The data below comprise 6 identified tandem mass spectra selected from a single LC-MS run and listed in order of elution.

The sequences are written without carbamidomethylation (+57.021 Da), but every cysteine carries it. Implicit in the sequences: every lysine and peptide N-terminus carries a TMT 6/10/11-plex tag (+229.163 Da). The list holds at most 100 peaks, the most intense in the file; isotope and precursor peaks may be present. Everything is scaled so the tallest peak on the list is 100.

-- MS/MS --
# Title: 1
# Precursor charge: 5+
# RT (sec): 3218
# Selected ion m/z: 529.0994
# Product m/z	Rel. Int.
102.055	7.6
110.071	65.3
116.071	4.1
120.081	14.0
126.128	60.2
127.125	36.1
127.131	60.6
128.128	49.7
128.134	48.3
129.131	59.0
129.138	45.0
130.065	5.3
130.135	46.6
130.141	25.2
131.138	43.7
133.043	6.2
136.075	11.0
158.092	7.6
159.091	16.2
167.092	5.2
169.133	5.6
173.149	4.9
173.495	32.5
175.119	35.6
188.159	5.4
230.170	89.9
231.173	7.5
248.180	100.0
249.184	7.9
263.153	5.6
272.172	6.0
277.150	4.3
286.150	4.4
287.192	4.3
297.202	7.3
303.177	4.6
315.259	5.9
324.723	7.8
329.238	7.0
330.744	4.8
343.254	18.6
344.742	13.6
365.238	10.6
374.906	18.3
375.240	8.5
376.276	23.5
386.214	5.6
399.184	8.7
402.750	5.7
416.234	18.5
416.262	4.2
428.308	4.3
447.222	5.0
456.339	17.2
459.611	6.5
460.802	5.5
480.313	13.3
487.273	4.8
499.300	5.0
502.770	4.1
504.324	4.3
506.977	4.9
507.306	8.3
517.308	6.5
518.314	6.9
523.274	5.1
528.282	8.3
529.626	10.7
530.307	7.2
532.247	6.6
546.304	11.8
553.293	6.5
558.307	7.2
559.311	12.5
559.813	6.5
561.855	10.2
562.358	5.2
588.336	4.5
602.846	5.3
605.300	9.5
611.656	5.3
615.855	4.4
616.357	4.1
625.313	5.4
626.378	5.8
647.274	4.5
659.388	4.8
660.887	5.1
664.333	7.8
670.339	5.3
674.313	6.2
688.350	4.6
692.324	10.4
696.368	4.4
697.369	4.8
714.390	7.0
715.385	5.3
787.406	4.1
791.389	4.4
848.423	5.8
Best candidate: IIHKGDECILKDNNER [0.99]
Modified residues: only the fixed ones
Monoisotopic mass: 2640.4626 Da
What each peak is: y_1 175.12; y_4 532.25; y_5 647.27; y_6^2 502.77; y_7^2 559.31; y_8^2 615.86; b_1 343.25; b_2 456.34; b_3^2 297.20; b_6^2 561.86; b_6^3 374.91; b_7^2 626.38; y_1-17 158.09; y_2-18 286.15; a_1 315.26; imm. E 102.06; imm. H 110.07; imm. C(cam) 133.04; cleaved tag 230.17; tag reporter 126.13; tag reporter 127.13; tag reporter 127.13; tag reporter 128.13; tag reporter 128.13; tag reporter 129.13; tag reporter 129.14; tag reporter 130.14; tag reporter 130.14; tag reporter 131.14; cleaved tag iso1 231.17; b_6^3 iso1 375.24; y_7^2 iso1 559.81; b_6^2 iso1 562.36; y_8^2 iso1 616.36

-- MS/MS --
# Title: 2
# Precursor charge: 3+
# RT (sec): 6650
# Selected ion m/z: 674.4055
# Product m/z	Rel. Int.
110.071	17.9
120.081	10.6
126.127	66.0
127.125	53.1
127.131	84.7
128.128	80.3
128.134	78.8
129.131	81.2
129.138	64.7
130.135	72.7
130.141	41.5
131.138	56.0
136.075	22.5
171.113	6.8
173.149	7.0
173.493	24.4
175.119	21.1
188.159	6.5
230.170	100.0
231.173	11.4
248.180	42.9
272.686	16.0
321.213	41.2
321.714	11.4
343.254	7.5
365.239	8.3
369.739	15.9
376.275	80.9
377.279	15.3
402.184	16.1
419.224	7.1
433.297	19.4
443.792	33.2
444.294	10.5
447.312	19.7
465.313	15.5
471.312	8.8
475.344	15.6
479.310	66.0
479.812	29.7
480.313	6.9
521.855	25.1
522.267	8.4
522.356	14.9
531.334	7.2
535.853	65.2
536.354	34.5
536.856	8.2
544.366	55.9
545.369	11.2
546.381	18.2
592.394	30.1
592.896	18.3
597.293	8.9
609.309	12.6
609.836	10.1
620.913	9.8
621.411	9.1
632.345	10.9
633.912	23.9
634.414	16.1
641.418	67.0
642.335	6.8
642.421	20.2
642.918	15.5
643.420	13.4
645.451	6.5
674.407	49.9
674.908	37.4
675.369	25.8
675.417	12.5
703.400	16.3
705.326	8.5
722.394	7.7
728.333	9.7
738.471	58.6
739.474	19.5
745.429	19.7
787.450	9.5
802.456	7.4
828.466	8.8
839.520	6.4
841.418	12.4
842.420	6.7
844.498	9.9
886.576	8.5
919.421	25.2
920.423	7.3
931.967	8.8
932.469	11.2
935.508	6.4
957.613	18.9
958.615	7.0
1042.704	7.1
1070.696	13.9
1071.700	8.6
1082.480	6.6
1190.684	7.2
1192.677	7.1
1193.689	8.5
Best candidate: LQKELSSCIQK [0.99]
Modified residues: only the fixed ones
Monoisotopic mass: 2020.1959 Da
What each peak is: y_1 376.28; b_1 343.25; b_2 471.31; b_4 957.61; b_4^2 479.31; b_5 1070.70; b_5^2 535.85; a_5 1042.70; p^3 674.41; cleaved tag 230.17; tag reporter 126.13; tag reporter 127.13; tag reporter 127.13; tag reporter 128.13; tag reporter 128.13; tag reporter 129.13; tag reporter 129.14; tag reporter 130.14; tag reporter 130.14; tag reporter 131.14; cleaved tag iso1 231.17; y_1 iso1 377.28; b_4^2 iso1 479.81; b_4^2 iso2 480.31; b_5^2 iso1 536.35; b_5^2 iso2 536.86; b_4 iso1 958.62; b_5 iso1 1071.70
Likely also present: GKLEAIITPPPAK (3+), giving y_2 447.31; y_3 544.37; y_4 641.42; y_5 738.47; y_6 839.52; b_4 886.58

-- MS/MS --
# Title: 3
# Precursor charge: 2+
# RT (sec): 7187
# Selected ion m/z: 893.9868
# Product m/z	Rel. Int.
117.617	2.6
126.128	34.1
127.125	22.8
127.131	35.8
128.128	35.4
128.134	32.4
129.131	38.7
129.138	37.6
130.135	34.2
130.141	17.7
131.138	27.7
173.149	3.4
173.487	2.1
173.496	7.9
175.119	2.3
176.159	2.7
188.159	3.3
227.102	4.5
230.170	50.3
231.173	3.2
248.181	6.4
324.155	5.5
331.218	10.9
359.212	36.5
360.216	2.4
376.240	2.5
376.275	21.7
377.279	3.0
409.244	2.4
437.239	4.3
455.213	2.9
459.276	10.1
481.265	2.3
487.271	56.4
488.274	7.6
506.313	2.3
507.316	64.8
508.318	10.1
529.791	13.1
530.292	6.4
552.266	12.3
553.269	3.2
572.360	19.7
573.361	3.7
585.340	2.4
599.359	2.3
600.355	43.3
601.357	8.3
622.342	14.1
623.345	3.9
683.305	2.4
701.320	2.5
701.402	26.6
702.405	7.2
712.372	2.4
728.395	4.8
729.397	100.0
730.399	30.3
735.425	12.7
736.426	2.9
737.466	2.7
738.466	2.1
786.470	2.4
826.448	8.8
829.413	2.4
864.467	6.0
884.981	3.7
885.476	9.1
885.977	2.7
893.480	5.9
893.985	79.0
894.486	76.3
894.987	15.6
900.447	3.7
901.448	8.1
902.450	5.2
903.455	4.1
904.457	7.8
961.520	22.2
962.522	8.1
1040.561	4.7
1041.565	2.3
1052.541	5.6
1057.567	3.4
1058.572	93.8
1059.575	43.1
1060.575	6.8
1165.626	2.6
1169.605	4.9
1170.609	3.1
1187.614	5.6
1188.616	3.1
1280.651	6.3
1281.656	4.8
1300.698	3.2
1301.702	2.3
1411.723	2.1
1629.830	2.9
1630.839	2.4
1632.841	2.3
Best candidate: EQLEPPEIDMK [0.99]
Modified residues: only the fixed ones
Monoisotopic mass: 1785.9588 Da
What each peak is: y_1 376.28; y_2 507.32; y_3 622.34; y_4 735.43; y_5 864.47; y_6 961.52; y_6^2 481.27; y_7 1058.57; y_7^2 529.79; y_8 1187.61; y_9 1300.70; b_1 359.21; b_2 487.27; b_3 600.36; b_4 729.40; b_5 826.45; b_7 1052.54; b_8 1165.63; b_9 1280.65; y_7-18 1040.56; y_8-18 1169.61; y_10-17 1411.72; b_4-17 712.37; a_1 331.22; a_2 459.28; a_3 572.36; a_4 701.40; p-18^2 884.98; p-17^2 885.48; p^2 893.99; internal EP 227.10; internal EPP 324.16; internal LEPP 437.24; internal PEID 455.21; internal PPEID 552.27; internal PPEIDM 683.31; cleaved tag 230.17; tag reporter 126.13; tag reporter 127.13; tag reporter 127.13; tag reporter 128.13; tag reporter 128.13; tag reporter 129.13; tag reporter 129.14; tag reporter 130.14; tag reporter 130.14; tag reporter 131.14; cleaved tag iso1 231.17; b_1 iso1 360.22; y_1 iso1 377.28; b_2 iso1 488.27; y_2 iso1 508.32; y_7^2 iso1 530.29; internal PPEID iso1 553.27; a_3 iso1 573.36; b_3 iso1 601.36; y_3 iso1 623.35; a_4 iso1 702.41; b_4 iso1 730.40; y_4 iso1 736.43; p-17^2 iso1 885.98; p^2 iso1 894.49; p^2 iso2 894.99; y_6 iso1 962.52; y_7-18 iso1 1041.57; y_7 iso1 1059.58; y_7 iso2 1060.58; y_8-18 iso1 1170.61; y_8 iso1 1188.62; b_9 iso1 1281.66; y_9 iso1 1301.70

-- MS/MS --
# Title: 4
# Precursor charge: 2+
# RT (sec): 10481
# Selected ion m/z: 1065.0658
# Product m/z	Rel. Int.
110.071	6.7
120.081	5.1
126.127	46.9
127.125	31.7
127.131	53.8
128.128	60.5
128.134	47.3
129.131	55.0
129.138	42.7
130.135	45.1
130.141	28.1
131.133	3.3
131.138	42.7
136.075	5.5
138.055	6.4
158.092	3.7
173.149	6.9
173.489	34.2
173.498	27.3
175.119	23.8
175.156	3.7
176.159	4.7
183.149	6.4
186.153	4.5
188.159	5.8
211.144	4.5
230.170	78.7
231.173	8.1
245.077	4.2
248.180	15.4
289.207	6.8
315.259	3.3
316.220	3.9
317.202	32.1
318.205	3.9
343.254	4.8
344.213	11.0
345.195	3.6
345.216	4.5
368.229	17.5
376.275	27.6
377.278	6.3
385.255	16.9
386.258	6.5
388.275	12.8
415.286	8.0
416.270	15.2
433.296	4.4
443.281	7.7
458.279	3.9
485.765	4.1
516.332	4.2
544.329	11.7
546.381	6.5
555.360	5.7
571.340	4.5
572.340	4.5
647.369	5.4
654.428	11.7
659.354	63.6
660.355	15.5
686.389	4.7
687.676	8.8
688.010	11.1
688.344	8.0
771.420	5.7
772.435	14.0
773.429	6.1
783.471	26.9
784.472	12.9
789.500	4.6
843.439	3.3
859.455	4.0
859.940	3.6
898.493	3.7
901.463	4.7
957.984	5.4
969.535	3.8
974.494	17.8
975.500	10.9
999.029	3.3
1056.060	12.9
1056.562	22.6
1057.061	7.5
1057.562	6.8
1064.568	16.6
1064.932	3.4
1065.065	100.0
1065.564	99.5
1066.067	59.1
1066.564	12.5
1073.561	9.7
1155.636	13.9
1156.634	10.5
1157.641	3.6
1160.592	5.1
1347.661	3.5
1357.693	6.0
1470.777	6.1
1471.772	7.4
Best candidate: SVQDLSDVSADEVGIPLR [0.99]
Modified residues: only the fixed ones
Monoisotopic mass: 2128.1215 Da
What each peak is: y_1 175.12; y_3 385.26; y_5 555.36; y_6 654.43; y_7 783.47; y_8 898.49; y_9 969.54; y_10 1056.56; y_11 1155.64; y_13 1357.69; y_14 1470.78; b_1 317.20; b_2 416.27; b_3 544.33; b_4 659.35; b_5 772.44; b_7 974.49; b_8 1073.56; b_9 1160.59; y_1-17 158.09; y_3-17 368.23; a_1 289.21; a_2 388.28; a_3 516.33; p-18^2 1056.06; p^2 1065.07; internal IP-28 183.15; internal IP 211.14; internal DE 245.08; cleaved tag 230.17; tag reporter 126.13; tag reporter 127.13; tag reporter 127.13; tag reporter 128.13; tag reporter 128.13; tag reporter 129.13; tag reporter 129.14; tag reporter 130.14; tag reporter 130.14; tag reporter 131.13; tag reporter 131.14; cleaved tag iso1 231.17; b_1 iso1 318.21; y_3 iso1 386.26; b_4 iso1 660.36; y_7 iso1 784.47; b_7 iso1 975.50; y_10 iso1 1057.56; p^2 iso1 1065.56; p^2 iso2 1066.07; p^2 iso3 1066.56; y_11 iso1 1156.63; y_11 iso2 1157.64; y_14 iso1 1471.77

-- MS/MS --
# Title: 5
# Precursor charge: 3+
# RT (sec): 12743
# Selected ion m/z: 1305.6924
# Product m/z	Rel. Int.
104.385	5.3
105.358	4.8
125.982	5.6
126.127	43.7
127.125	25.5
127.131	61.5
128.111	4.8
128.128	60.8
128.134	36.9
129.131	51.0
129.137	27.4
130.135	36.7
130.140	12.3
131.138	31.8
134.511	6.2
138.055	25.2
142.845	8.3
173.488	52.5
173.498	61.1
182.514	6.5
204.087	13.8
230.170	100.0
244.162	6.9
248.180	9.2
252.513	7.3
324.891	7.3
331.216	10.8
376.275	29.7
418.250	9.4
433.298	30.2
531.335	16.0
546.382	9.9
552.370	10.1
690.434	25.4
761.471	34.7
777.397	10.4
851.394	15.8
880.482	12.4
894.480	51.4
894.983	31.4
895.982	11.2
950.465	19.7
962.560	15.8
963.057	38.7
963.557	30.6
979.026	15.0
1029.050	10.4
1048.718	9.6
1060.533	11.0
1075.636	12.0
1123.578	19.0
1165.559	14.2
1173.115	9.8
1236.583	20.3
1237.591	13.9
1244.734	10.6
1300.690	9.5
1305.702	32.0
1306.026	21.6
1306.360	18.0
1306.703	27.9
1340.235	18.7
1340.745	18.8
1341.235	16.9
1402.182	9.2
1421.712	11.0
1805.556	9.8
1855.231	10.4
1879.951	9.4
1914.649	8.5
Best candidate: TSLCCVQSAPPKPATGMVPDDAVEALAGSLGK [0.90]
Modified residues: only the fixed ones
Monoisotopic mass: 3914.0560 Da
What each peak is: y_1 376.28; y_2 433.30; y_3 546.38; y_5 690.43; y_6 761.47; y_11 1244.73; y_23^2 1340.24; b_1 331.22; b_2 418.25; b_3 531.34; b_5 851.39; b_6 950.47; b_8 1165.56; b_9 1236.58; b_12^2 894.48; b_15^2 1029.05; internal PPK 552.37; cleaved tag 230.17; tag reporter 126.13; tag reporter 127.13; tag reporter 127.13; tag reporter 128.13; tag reporter 128.13; tag reporter 129.13; tag reporter 129.14; tag reporter 130.14; tag reporter 130.14; tag reporter 131.14; b_12^2 iso1 894.98; b_9 iso1 1237.59; y_23^2 iso1 1340.75; y_23^2 iso2 1341.24

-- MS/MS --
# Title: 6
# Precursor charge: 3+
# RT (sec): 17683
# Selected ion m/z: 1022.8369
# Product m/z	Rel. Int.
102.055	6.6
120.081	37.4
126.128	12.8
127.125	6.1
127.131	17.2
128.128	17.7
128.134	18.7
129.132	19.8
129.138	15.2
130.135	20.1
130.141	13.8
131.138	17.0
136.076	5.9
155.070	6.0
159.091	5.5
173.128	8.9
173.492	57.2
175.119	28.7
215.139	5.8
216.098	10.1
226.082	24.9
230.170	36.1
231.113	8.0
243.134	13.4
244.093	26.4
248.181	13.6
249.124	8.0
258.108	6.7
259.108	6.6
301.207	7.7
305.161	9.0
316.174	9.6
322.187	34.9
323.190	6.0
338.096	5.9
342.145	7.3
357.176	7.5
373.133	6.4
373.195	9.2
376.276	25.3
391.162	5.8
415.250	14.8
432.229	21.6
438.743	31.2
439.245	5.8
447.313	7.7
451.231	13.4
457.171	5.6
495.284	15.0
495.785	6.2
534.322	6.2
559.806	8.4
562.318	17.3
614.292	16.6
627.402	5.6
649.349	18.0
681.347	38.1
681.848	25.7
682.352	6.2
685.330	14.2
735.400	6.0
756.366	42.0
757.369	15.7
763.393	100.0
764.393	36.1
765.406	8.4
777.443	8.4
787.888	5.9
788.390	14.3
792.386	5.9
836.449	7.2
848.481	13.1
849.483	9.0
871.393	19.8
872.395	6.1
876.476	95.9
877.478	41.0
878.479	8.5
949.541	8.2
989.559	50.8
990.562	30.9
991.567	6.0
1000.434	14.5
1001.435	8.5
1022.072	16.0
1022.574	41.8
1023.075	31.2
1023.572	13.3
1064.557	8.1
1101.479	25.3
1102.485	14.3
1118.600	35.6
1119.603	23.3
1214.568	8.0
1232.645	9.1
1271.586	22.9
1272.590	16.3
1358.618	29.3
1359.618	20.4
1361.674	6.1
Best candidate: ANFSNILENEFTVSGLTEDAAYEFR [0.99]
Modified residues: only the fixed ones
Monoisotopic mass: 3065.4821 Da
What each peak is: y_1 175.12; y_2 322.19; y_3 451.23; y_4 614.29; y_5 685.33; y_6 756.37; y_7 871.39; y_8 1000.43; y_9 1101.48; y_10 1214.57; y_11 1271.59; y_12 1358.62; b_1 301.21; b_2 415.25; b_3 562.32; b_4 649.35; b_5 763.39; b_6 876.48; b_7 989.56; b_8 1118.60; b_9 1232.65; y_2-17 305.16; a_3 534.32; a_5 735.40; a_6 848.48; internal LT 215.14; internal EN-28 216.10; internal EN-18 226.08; internal FT-18 231.11; internal LE 243.13; internal EN 244.09; internal FT 249.12; internal DAA 258.11; internal LEN 357.18; internal ENE 373.13; internal NEF 391.16; imm. E 102.06; imm. F 120.08; imm. Y 136.08; cleaved tag 230.17; tag reporter 126.13; tag reporter 127.13; tag reporter 127.13; tag reporter 128.13; tag reporter 128.13; tag reporter 129.13; tag reporter 129.14; tag reporter 130.14; tag reporter 130.14; tag reporter 131.14; y_2 iso1 323.19; y_6 iso1 757.37; b_5 iso1 764.39; a_6 iso1 849.48; y_7 iso1 872.40; b_6 iso1 877.48; b_6 iso2 878.48; b_7 iso1 990.56; b_7 iso2 991.57; y_8 iso1 1001.44; y_9 iso1 1102.49; b_8 iso1 1119.60; y_11 iso1 1272.59; y_12 iso1 1359.62

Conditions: The biological material was derived from Sus scrofa domesticus. Conditions of this sample: strain: Large White; material: myocardial tissue. Proteins were cut into peptides with trypsin. Note that the data were acquired on Orbitrap Fusion with HCD fragmentation.